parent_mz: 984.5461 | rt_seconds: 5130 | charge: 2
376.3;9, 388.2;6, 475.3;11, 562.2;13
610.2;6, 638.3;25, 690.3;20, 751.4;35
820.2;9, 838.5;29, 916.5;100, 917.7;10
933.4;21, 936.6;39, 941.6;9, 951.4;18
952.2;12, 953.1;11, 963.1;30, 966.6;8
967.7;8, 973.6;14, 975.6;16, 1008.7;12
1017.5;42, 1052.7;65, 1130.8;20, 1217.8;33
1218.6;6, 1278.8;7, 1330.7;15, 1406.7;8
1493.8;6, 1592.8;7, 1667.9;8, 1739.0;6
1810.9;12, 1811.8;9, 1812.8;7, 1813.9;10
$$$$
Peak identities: 376.3 [y1 +K(tmt)] | 562.2 [y2 +W] | 690.3 [y3 +Q] | 916.5 [y5 +PE] | 1017.5 [y6 +T] | 1130.8 [y7 +L] | 1217.8 [y8 +S] | 1330.7 [y9 +L] | 1493.8 [y10 +Y] | 1667.9 [y12 +SS] | 388.2 [b2 +(tmt)-AS] | 475.3 [b3 +S] | 638.3 [b4 +Y] | 751.4 [b5 +L] | 838.5 [b6 +S] | 951.4 [b7 +L] | 1052.7 [b8 +T] | 1278.8 [b10 +PE] | 1406.7 [b11 +Q] | 1592.8 [b12 +W] | 933.4 [b7-H2O] | 610.2 [a4] | 975.6 [precursor-H2O 2+] | 917.7 [y5 13C] | 1218.6 [y8 13C]
First choice: (tmt)-ASSYLSLTPEQWK(tmt) (99%)
Modifications: a TMT 6/10/11-plex tag on the N-terminus and a TMT 6/10/11-plex tag on K13 | Elemental formula: C85[13C]8H144N18[15N]2O26 | Matched intensity: 73% | Bond coverage: 11 of 12 | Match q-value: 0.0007 | Measured neutral mass: 1967.078 Da | Specificity: one end was not made by the enzyme

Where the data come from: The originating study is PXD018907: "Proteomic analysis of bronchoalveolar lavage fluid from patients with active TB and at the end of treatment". Species: Homo sapiens. Sample details: material: bronchoalveolar lavage fluid supernatant; mixed groups: active TB pretreatment and end of treatment in one TMT set; extract: albumin and IgG depleted, C18 StageTip fractionated peptides; fraction: fraction 8. Digestion: trypsin. Recorded with CID fragmentation (instrument: Orbitrap Fusion Lumos). Fragments were measured at unit resolution, so match them within 0.5 m/z.